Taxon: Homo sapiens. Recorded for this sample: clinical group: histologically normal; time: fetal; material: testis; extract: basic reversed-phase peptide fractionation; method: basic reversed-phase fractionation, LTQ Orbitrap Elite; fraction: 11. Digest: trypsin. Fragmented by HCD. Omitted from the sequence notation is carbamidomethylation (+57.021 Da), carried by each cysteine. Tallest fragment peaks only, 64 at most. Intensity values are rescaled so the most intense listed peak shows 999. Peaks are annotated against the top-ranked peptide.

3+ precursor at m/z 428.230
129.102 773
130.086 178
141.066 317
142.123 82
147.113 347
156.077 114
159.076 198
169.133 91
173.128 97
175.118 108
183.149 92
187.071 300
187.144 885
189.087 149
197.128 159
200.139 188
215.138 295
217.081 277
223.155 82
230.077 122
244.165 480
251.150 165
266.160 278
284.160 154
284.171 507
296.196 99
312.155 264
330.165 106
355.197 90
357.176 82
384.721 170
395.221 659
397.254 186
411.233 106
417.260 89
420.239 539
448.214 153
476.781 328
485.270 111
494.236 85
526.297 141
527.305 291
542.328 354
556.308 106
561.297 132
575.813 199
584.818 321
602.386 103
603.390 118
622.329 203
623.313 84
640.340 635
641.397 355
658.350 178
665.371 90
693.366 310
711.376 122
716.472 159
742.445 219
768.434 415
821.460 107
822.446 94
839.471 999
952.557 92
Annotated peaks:
147.113 → y1 +K
284.171 → y2 +H
397.254 → y3 +L
526.297 → y4 +E
640.340 → y5 +N
768.434 → y6 +K
384.721 → y6^2
839.471 → y7 +A
420.239 → y7^2
952.557 → y8 +I
476.781 → y8^2
527.305 → y9^2 +T
584.818 → y10^2 +D
230.077 → b2 +[Carbamyl]-AD
129.102 → y1-H2O
130.086 → y1-NH3
266.160 → y2-H2O
622.329 → y5-H2O
623.313 → y5-NH3
821.460 → y7-H2O
822.446 → y7-NH3
411.233 → y7-H2O^2
575.813 → y10-H2O^2
312.155 → int. DTI-H2O
330.165 → int. DTI
357.176 → int. NEL
485.270 → int. KNEL
494.236 → int. NELH
Proposed peptide: [Carbamyl]-ADTIAKNELHK - 99%
Elemental formula: C54H91N17O19; Theoretical neutral mass: 1281.6677 Da; Matched intensity: 51%; Protein's organism: Homo sapiens; Stretches of unproven order: none